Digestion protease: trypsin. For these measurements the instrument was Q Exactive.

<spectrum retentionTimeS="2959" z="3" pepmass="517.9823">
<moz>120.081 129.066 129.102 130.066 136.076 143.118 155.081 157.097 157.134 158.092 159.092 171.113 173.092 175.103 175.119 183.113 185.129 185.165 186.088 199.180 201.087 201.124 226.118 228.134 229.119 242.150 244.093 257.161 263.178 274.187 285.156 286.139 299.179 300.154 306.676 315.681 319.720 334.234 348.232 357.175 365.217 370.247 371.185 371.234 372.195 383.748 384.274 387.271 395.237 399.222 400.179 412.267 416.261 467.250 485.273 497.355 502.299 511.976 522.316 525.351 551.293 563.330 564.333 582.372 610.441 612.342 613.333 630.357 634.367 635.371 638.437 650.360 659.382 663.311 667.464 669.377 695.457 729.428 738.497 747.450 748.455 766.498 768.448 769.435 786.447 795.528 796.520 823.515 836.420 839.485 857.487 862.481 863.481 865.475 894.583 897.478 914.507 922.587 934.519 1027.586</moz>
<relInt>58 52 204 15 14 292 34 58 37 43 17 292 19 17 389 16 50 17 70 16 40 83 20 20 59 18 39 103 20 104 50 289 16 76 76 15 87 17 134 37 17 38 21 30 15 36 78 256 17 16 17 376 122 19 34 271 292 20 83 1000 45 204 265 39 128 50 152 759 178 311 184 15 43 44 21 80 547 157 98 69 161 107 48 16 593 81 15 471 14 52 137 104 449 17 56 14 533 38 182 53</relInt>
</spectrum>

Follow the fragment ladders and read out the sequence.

Precursor at m/z 517.9823 and 3+, hence neutral mass 1550.925 Da.

y series | from C-terminus | start H2O + H+ (19.018):
y1 175.119: +156.101 = R
y2 274.187: +99.068 = V
y3 387.271: +113.084 = L/I
y4 502.299: +115.028 = D
y5 630.357: +128.058 = Q
y6 729.428: +99.071 = V
y7 786.447: +57.019 = G
y8 857.487: +71.040 = A
y9 914.507: +57.020 = G
y10 1027.586: +113.079 = L/I
Difference between MH+ and the last y ion: 524.35 = an unassigned stretch

In the b series, reading runs from the N-terminus and begins at a proton (1.007):
b ion 412.267: +411.260 = an unassigned stretch
b ion 525.351: +113.084 = L/I
b ion 638.437: +113.086 = L/I
b ion 695.457: +57.020 = G
b ion 766.498: +71.041 = A
b ion 823.515: +57.017 = G
b ion 922.587: +99.072 = V

Result: (411.260 Da)LLGAGVQDLVR, incomplete where a mass is shown. Mass does not tell L from I, so L stands for either.

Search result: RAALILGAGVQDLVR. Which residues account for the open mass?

RAAL accounts for the 411.260 gap (calc. 411.259).
The whole peptide comes to 1550.926 Da, against 1550.925 measured.

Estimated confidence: 0.99
Labelled peaks: 129.07 -> int(GA), 129.10 -> int(GV-CO), 157.10 -> int(GV), 157.13 -> int(AL-CO), 158.09 -> y1-NH3, 175.12 -> y1, 185.13 -> int(AL), 186.09 -> int(GAG), 201.12 -> int(DL-CO), 228.13 -> int(VQ), 229.12 -> int(DL), 242.15 -> int(LGA), 244.09 -> int(QD), 257.16 -> y2-NH3, 263.18 -> b5^2, 274.19 -> y2, 285.16 -> int(GVQ), 306.68 -> y5-H2O^2, 315.68 -> y5^2, 319.72 -> b6^2, 348.23 -> b7^2, 357.18 -> int(QDL), 365.22 -> y6^2, 370.25 -> y3-NH3, 383.75 -> b8^2, 384.27 -> a4, 387.27 -> y3, 395.24 -> b4-NH3, 412.27 -> b4, 485.27 -> y4-NH3, 497.36 -> a5, 502.30 -> y4, 511.98 -> precursor-H2O^3, 525.35 -> b5, 610.44 -> a6, 612.34 -> y5-H2O, 613.33 -> y5-NH3, 630.36 -> y5, 638.44 -> b6, 667.46 -> a7, 695.46 -> b7, 729.43 -> y6, 738.50 -> a8, 766.50 -> b8, 786.45 -> y7, 823.52 -> b9, 857.49 -> y8, 894.58 -> a10, 897.48 -> y9-NH3, 914.51 -> y9, 922.59 -> b10, 1027.59 -> y10
Likely also present: VADLAFGLAR (2+, m/z 516.80): 171.11 -> b2, 286.14 -> b3, 399.22 -> b4, 416.26 -> y4, 563.33 -> y5, 634.37 -> y6, 747.45 -> y7, 862.48 -> y8